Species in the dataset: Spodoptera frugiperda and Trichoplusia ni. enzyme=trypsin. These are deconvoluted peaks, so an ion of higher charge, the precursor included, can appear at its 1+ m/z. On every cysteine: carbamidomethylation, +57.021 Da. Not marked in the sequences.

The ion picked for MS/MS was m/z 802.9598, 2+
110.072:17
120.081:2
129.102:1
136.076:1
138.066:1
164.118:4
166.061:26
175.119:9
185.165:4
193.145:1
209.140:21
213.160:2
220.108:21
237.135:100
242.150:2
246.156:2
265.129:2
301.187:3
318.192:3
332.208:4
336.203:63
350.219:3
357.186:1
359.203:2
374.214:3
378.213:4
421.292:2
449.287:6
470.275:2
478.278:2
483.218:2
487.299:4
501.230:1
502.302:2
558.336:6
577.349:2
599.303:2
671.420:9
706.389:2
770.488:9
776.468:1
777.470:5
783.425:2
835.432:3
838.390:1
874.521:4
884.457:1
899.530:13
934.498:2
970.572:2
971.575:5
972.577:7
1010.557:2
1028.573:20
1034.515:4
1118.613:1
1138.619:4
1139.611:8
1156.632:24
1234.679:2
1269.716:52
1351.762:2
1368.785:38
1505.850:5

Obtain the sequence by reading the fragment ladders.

At charge 2+, a precursor m/z of 802.9598 gives a neutral mass of 1603.905 Da.

y series, read from the C-terminus, starting from water plus a proton (19.018):
y1 175.119: +156.101 = R
y2 246.156: +71.037 = A
y3 374.214: +128.058 = Q
y4 487.299: +113.085 = L/I
y5 558.336: +71.037 = A
y6 671.420: +113.084 = L/I
y7 770.488: +99.068 = V
y8 899.530: +129.042 = E
y9 1028.573: +129.043 = E
y10 1156.632: +128.059 = Q
y11 1269.716: +113.084 = L/I
y12 1368.785: +99.069 = V
y13 1505.850: +137.065 = H
From the final y ion to the full peptide (MH+): 99.06 = V

From the N-terminus, the b series, with one proton (1.007) as its origin:
b2 237.135: +236.128 = a gap that fits H + V (order open)
b3 336.203: +99.068 = V
b4 449.287: +113.084 = L/I
b5 577.349: +128.062 = Q
b6 706.389: +129.040 = E
b7 835.432: +129.043 = E
b8 934.498: +99.066 = V
b10 1118.613: +184.115 = a gap that fits A + L/I (order open)

Peptide matched to the spectrum: VHVLQEEVLALQAR, computed mass 1603.905 Da. The steps do not tell L from I, so the letters chosen there are not shown by the ladders.

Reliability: 99%
Peak annotations: y1 at 175.119; y2 at 246.156; y3 at 374.214; y4 at 487.299; y5 at 558.336; y6 at 671.420; y7 at 770.488; y8 at 899.530; y9 at 1028.573; y10 at 1156.632; y11 at 1269.716; y12 at 1368.785; y13 at 1505.850; b2 at 237.135; b3 at 336.203; b4 at 449.287; b5 at 577.349; b6 at 706.389; b7 at 835.432; b8 at 934.498; b10 at 1118.613; y3-NH3 at 357.186; y4-NH3 at 470.275; y9-H2O at 1010.557; y10-H2O at 1138.619; y10-NH3 at 1139.611; y12-NH3 at 1351.762; b3-H2O at 318.192; a2 at 209.140; a4 at 421.292; int(VL-CO) at 185.165; int(VL) at 213.160; int(LQ) at 242.150; int(HVL) at 350.219; int(HVLQ) at 478.278; imm. H at 110.072